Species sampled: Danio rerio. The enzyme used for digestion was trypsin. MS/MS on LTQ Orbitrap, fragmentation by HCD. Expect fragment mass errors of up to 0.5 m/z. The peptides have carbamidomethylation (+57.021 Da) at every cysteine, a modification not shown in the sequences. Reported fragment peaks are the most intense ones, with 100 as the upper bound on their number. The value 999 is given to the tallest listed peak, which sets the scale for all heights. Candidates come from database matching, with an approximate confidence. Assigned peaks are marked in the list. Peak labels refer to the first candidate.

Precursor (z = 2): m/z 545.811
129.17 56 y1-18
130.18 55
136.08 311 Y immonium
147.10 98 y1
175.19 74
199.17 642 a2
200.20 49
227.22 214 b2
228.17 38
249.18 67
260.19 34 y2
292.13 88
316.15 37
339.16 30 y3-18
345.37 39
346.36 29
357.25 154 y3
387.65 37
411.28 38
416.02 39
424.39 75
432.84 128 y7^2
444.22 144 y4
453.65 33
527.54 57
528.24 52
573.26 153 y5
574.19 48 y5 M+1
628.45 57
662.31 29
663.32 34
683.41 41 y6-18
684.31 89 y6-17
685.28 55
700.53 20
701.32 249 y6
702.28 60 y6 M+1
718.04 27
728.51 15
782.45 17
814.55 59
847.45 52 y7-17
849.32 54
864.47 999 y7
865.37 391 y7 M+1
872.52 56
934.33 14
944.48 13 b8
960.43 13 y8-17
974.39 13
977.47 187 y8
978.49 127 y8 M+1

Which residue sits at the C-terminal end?
K, lysine.

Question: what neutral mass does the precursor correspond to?
1089.607 Da, where the mass equals 2 times (m/z − 1.00728).

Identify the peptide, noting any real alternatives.
LLYQESPLK (99%)

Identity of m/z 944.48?
mz=944.48; ion=b8; description=the first 8 residues (LLYQESPL), charge 1+

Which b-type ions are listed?
b2 and b8.